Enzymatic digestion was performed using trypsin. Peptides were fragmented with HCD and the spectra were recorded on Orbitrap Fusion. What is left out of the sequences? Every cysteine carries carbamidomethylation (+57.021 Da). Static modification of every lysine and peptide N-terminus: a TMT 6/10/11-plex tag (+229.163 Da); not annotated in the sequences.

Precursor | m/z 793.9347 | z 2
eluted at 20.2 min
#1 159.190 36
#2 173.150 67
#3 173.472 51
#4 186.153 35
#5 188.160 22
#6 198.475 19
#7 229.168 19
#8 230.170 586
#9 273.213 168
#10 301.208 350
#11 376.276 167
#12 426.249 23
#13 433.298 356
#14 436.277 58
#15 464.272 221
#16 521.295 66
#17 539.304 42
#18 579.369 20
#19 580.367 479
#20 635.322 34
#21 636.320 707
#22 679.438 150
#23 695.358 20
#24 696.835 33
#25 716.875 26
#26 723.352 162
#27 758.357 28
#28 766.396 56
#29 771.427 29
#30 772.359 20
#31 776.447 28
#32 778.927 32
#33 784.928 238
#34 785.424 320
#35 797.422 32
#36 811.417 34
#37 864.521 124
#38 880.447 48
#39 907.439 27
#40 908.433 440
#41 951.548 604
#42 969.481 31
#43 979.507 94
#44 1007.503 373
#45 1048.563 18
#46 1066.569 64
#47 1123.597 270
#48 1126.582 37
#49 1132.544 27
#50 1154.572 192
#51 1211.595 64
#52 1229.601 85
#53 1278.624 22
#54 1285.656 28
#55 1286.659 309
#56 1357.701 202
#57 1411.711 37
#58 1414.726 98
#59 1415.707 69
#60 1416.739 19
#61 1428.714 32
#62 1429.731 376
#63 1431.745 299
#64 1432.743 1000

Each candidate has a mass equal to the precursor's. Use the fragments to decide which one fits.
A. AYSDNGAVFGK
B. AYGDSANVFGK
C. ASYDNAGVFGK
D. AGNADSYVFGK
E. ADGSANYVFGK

B
Matched b and y fragment ions: 12 for A, 18 for B, 10 for C, 10 for D and 10 for E.

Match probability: 99%
Assignments: 636.320 -> b4, 951.548 -> y7, 230.170 -> tag ion, 580.367 -> y3, 908.433 -> b7, 1007.503 -> b8, 433.298 -> y2, 301.208 -> b1, 785.424 -> precursor-NH3^2+, 1286.659 -> y10, 1123.597 -> y9, 784.928 -> precursor-H2O^2+, 464.272 -> b2, 1154.572 -> b9, 273.213 -> a1, 376.276 -> y1, 723.352 -> b5, 679.438 -> y4, 864.521 -> y6, 979.507 -> a8, 521.295 -> b3, 1066.569 -> y8, 1211.595 -> b10, 436.277 -> a2, 1126.582 -> a9, 635.322 -> y10-NH3^2+, 776.447 -> y5-NH3, 695.358 -> a5, 1048.563 -> y8-H2O